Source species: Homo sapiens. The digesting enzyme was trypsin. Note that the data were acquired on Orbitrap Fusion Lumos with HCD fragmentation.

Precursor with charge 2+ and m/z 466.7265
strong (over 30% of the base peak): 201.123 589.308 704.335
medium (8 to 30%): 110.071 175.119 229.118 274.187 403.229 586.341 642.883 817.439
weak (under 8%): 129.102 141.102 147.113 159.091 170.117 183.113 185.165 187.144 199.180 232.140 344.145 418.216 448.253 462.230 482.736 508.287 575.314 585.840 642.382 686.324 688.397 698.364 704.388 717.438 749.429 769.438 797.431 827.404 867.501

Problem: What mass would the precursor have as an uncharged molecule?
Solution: In daltons, 931.438, from (m/z − 1.00728) × 2.

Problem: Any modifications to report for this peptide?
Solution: No reportable modification.

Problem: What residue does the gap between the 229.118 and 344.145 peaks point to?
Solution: The two peaks differ by 115.027; this matches aspartate (D), residue mass 115.027.

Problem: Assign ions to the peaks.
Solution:
175.12	y1
274.19	y2
403.23	y3
589.31	y4
704.34	y5
229.12	b2
344.15	b3
686.32	y5-H2O
201.12	a2
159.09	imm. W

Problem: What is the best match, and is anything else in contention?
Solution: DLDWEVR
Estimated confidence: very strong

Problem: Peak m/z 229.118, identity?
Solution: That peak, m/z 229.118, is b2: the first 2 residues (DL), charge 1+.

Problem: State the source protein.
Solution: Integrator complex assembly factor BRAT1 (BRAT1, Q6PJG6), residues 645 to 651.

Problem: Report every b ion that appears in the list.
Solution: b2 and b3.